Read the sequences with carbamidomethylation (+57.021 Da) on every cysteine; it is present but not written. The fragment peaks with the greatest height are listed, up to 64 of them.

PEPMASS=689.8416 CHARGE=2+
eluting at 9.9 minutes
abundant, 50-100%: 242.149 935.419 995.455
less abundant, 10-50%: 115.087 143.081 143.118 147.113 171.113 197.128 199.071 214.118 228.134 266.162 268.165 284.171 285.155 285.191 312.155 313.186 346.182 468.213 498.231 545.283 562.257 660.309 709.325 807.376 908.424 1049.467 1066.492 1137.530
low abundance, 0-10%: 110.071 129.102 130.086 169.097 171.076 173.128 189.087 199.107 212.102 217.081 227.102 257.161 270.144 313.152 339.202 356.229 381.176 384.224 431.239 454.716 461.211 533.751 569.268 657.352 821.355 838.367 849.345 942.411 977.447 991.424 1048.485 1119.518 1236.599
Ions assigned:
147.113 y1+ +K
284.171 y2+ +H
431.239 y3+ +F
545.283 y4+ +N
660.309 y5+ +D
807.376 y6+ +F
908.424 y7+ +T
454.716 y7++
995.455 y8+ +S
498.231 y8++
1066.492 y9+ +A
533.751 y9++
1137.530 y10+ +A
569.268 y10++
1236.599 y11+ +V
143.081 b2+ +AA
242.149 b3+ +V
313.186 b4+ +A
384.224 b5+ +A
129.102 y1-H2O+
130.086 y1-NH3+
266.162 y2-H2O+
977.447 y8-H2O+
1048.485 y9-H2O+
1049.467 y9-NH3+
1119.518 y10-H2O+
115.087 a2+
285.191 a4+
356.229 a5+
143.118 internal AV-CO
171.076 internal ST-H2O
171.113 internal AV
189.087 internal ST
110.071 imm. H
Possible identities:
1) AAVAASTFDNFHK [very high, 99%]
Elemental formula: C62H91N17O19
Error: +0.7 ppm
Explained intensity: 63%
Bond coverage: 11 of 12
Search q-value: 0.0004
From protein: Major vault protein beta (mvpB, P54659)
Location: 578-590
Taxon: Dictyostelium discoideum

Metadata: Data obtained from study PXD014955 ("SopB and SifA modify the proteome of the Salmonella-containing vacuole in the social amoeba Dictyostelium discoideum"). Organisms in this study: Dictyostelium discoideum and Salmonella enterica subsp. enterica serovar Typhimurium str. 14028S. The peptides come from proteins digested with trypsin. MS instrument: Q Exactive | fragmentation: HCD.